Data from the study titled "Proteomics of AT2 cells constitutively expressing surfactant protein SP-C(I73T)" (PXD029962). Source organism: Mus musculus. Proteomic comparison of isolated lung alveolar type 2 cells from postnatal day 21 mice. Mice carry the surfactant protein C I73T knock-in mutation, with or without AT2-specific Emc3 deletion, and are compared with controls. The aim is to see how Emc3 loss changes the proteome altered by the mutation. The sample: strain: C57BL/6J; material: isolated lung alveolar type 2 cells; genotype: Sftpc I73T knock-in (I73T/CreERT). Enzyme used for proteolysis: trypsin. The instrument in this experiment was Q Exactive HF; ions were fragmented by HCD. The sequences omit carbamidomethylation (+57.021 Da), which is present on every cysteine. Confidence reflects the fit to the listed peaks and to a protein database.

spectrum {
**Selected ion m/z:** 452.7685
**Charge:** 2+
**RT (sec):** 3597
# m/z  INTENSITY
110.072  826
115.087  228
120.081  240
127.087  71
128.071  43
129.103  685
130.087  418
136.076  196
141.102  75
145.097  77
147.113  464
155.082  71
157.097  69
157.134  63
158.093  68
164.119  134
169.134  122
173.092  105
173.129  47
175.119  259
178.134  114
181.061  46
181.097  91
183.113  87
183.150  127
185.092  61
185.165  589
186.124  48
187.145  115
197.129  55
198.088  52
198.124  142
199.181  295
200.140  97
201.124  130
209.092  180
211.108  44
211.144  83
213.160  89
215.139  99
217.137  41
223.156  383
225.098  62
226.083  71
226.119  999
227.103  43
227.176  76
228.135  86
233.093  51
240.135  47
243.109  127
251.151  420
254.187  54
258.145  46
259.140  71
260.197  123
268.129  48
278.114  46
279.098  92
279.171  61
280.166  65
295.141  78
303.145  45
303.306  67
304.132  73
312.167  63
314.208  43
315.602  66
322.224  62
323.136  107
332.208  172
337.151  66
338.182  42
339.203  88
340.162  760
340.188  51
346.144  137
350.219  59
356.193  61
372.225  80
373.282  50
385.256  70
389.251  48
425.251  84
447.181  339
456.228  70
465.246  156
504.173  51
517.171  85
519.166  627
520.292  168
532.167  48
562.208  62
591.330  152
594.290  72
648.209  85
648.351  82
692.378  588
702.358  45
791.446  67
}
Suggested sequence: LVTAMLTR
Match probability: 99%
Elemental formula: C39H73N11O11S | Monoisotopic mass: 903.5212 Da | Backbone bonds with an ion: 6 of 7 | From protein: Neuroblastoma amplified sequence (Nbas, E9Q411)
Identified fragments: 185.165: a_2, 692.378: y_6, 175.119: y_1, 520.292: y_4, 591.330: y_5, 213.160: b_2, 372.225: y_3-NH3, 259.140: y_2-NH3, 158.093: y_1-NH3, 791.446: y_7, 389.251: y_3, 314.208: b_3, 338.182: y_6-NH3²⁺